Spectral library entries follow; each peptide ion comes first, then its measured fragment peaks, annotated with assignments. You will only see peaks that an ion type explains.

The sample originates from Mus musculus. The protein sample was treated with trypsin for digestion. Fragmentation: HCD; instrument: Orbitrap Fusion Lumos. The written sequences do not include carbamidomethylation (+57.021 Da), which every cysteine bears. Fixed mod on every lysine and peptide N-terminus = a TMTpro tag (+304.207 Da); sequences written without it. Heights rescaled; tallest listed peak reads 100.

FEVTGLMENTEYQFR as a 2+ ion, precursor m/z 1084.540
120.081 14 immonium F
175.119 67 y1
305.215 100 intact tag
424.288 48 a1
452.281 24 b1
581.325 80 b2
613.309 46 y4
680.393 74 b3
742.351 35 y5
838.462 43 b5
951.548 37 b6
957.444 39 y7
1075.522 30 prec-H2O^2
1217.518 36 y9
1387.628 37 y11
1488.675 49 y12
1716.796 26 y14
Chance of being right: 0.99

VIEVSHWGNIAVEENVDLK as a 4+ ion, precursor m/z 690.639
102.055 9 immonium E
110.071 8 immonium H
159.092 17 immonium W
201.123 7 int. EV-CO
229.118 6 int. EV
231.098 5 int. EE-CO
241.082 7 int. EE-H2O
244.093 6 int. EN
259.092 6 int. EE
305.215 13 intact tag
358.161 5 int. VEE
404.283 5 b1
451.320 100 y1
485.288 15 b6^2
564.405 37 y2
578.327 9 b7^2
606.842 5 b8^2
646.416 5 b3
663.861 56 b9^2
679.432 54 y3
720.404 64 b10^2
745.477 6 b4
755.922 57 b11^2
778.500 6 y4
805.456 39 b12^2
814.500 5 b5-H2O
832.511 10 b5
869.977 21 b13^2
934.499 13 b14^2
951.561 5 b6-H2O
969.579 5 b6
991.526 6 b15^2
1155.653 6 b7
Chance of being right: 0.99

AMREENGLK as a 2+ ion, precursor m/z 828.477
305.215 25 intact tag
376.253 20 b1
451.321 48 y1
621.425 11 y3
663.392 9 b3
735.465 13 y4
792.432 12 b4
819.469 21 prec-H2O^2
819.962 100 prec-NH3^2
893.486 13 a5
904.448 10 b5-NH3
921.483 37 b5
1035.523 19 b6
1177.629 43 a8
1188.601 10 b8-NH3
1205.628 40 b8
Chance of being right: 0.99

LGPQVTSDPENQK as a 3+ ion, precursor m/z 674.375
305.215 100 intact tag
418.299 27 b1
451.321 68 y1
460.263 15 y5^2
475.321 45 b2
579.380 16 y2
693.423 20 y3
700.433 60 b4
799.502 16 b5
919.520 22 y5
1102.612 15 b8
Chance of being right: 0.99

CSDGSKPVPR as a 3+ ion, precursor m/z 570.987
112.087 7 immonium R-NH3
157.108 9 y1-H2O
158.092 6 y1-NH3
175.119 36 y1
255.145 26 y2-NH3
272.171 15 y2
305.215 26 intact tag
465.244 9 b1
468.293 22 y4
522.828 100 y7^2
552.277 5 b2
622.334 44 b6^2
667.304 44 b3
720.394 18 b8^2
1044.646 7 y7
1246.706 6 y9
Chance of being right: 0.99

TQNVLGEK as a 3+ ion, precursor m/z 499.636
101.071 2 immonium Q
102.055 2 immonium E
159.076 2 int. GE-CO
171.113 2 int. LG
187.071 2 int. GE
226.164 1 y1^2
243.109 1 int. QN
281.680 4 y2-H2O^2
305.215 7 intact tag
406.262 19 b1
451.320 34 y1
506.326 2 a2
516.311 2 b2-H2O
534.321 38 b2
562.352 2 y2-H2O
580.363 11 y2
619.374 4 y3-H2O
620.370 9 a3
630.355 1 b3-H2O
631.338 2 b3-NH3
637.385 64 y3
648.364 100 b3
719.438 10 a4
730.407 1 b4-NH3
747.433 30 b4
750.469 23 y4
860.517 1 b5
Chance of being right: 0.99